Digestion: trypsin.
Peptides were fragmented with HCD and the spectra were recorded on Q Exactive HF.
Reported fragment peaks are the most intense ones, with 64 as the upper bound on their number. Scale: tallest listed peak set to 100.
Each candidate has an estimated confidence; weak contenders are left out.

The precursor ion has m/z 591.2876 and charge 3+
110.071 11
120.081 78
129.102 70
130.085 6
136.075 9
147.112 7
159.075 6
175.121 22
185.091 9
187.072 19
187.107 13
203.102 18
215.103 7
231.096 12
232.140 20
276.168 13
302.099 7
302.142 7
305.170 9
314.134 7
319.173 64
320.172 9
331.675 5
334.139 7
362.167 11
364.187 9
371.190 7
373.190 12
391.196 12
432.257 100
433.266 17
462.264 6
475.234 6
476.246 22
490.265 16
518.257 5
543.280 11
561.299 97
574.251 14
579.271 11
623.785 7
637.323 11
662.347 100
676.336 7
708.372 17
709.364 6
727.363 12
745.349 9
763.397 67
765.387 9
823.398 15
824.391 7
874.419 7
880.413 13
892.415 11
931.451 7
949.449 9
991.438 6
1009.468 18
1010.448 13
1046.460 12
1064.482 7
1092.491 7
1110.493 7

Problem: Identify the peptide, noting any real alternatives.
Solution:
* FKDVFAN[Deamidated]GETTELSGR	firm

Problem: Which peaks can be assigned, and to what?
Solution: y1 at 175.121, y2 at 232.140, y3 at 319.173, y4 at 432.257, y5 at 561.299, y6 at 662.347, y6(2+) at 331.675, y7 at 763.397, y9 at 949.449, y9(2+) at 475.234, y10 at 1064.482, b2 at 276.168, b3 at 391.196, b4 at 490.265, b5 at 637.323, b6 at 708.372, b7 at 823.398, b8 at 880.413, b9 at 1009.468, b10 at 1110.493, y3-NH3 at 302.142, y5-H2O at 543.280, y8-H2O at 874.419, y9-H2O at 931.451, y10-H2O at 1046.460, b3-H2O at 373.190, b9-H2O at 991.438, b10-H2O at 1092.491, internal-AN[Deamidated]-CO at 159.075, internal-TT-H2O at 185.091, internal-AN[Deamidated] at 187.072, internal-DV-CO at 187.107, internal-TT at 203.102, internal-DV at 215.103, internal-ET at 231.096, internal-N[Deamidated]GE at 302.099, internal-FAN[Deamidated] at 334.139, F immonium at 120.081

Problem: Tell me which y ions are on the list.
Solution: y1, y2, y3, y4, y5, y6, y7, y9 and y10.

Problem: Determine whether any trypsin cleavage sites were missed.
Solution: The missed-cleavage count is 1, with no cut after K2.

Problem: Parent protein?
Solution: Putative homeobox and leucine zipper protein Homez (SMAX5B_005998, A0A2U9BLJ1), residues 220 to 235; it is shared, with other genes numbering 2.